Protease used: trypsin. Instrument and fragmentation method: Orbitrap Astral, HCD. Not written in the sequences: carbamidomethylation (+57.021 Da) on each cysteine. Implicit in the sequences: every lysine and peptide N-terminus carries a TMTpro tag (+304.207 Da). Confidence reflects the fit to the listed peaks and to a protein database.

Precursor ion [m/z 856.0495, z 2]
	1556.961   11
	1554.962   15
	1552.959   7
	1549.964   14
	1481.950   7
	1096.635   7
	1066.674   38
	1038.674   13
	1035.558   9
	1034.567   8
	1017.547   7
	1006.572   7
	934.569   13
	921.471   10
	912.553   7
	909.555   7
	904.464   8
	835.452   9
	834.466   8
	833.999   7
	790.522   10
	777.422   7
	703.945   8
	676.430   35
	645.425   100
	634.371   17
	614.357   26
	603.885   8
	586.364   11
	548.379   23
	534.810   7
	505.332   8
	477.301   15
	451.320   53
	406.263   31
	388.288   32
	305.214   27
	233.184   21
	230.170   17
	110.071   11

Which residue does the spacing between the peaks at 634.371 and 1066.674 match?
The separation is 432.303, consistent with lysine (K) with a TMTpro tag at residue mass 432.302.

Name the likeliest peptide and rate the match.
TVEKPPK
Match confidence: very high, 99%

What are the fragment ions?
y3 (645.425); y1 (451.320); b4 (1066.674); b1 (406.263); intact tag (305.214); y2 (548.379); b3 (634.371); a4 (1038.674); y5(2+) (603.885); b2 (505.332)